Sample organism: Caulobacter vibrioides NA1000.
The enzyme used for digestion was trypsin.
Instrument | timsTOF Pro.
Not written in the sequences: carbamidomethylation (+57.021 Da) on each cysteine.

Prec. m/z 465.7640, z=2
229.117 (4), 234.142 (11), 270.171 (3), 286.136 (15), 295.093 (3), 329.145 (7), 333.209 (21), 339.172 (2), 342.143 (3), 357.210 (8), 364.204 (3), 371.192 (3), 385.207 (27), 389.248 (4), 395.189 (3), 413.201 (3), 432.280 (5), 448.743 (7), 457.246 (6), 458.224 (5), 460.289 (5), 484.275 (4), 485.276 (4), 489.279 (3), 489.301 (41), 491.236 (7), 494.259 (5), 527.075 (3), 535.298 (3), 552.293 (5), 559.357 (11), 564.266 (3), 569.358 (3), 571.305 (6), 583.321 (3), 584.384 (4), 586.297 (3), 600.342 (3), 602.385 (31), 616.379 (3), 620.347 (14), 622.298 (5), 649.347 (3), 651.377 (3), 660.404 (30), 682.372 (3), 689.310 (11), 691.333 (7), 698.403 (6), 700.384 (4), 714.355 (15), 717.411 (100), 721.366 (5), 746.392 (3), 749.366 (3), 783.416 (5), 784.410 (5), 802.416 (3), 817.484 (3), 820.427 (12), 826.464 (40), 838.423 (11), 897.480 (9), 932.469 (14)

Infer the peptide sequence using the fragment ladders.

Since the precursor at m/z 465.7640 has charge 2+, its neutral mass is 929.513 Da.

Reading from the C-terminal end, the y series starts at water plus a proton (19.018):
y2 234.142: +215.124 = a gap, perhaps K + S
y3 333.209: +99.067 = V
y4 432.280: +99.071 = V
y5 489.301: +57.021 = G
y6 602.385: +113.084 = L/I
y7 717.411: +115.026 = D
Whole peptide (MH+) minus the last y ion: 213.11 = a gap, perhaps G + R, or N + V

b series (read from the N-terminus; start 1.007, a proton):
b? 329.145: +328.138 = a gap of unknown composition
b? 784.410: +455.265 = a gap of unknown composition
The whole peptide (MH+ - H2O) lies 128.10 above the last b ion, matching K

Joining the ladders at b 784.410 and y 234.142: 87.02 = S

From these steps alone: [213.11 Da]DLGVVSK. Read L as L or I.

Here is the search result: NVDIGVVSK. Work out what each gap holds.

- NV: calculated 213.111, observed 213.11
Total: 929.518 Da calculated, 929.513 Da from the precursor.

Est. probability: 99%
Marked peaks: y2+ at 234.142; y3+ at 333.209; y4+ at 432.280; y5+ at 489.301; y6+ at 602.385; y7+ at 717.411; b3+ at 329.145; b8+ at 784.410; y7-NH3+ at 700.384; parent-NH3++ at 457.246; DIG internal at 286.136; VDIG internal at 385.207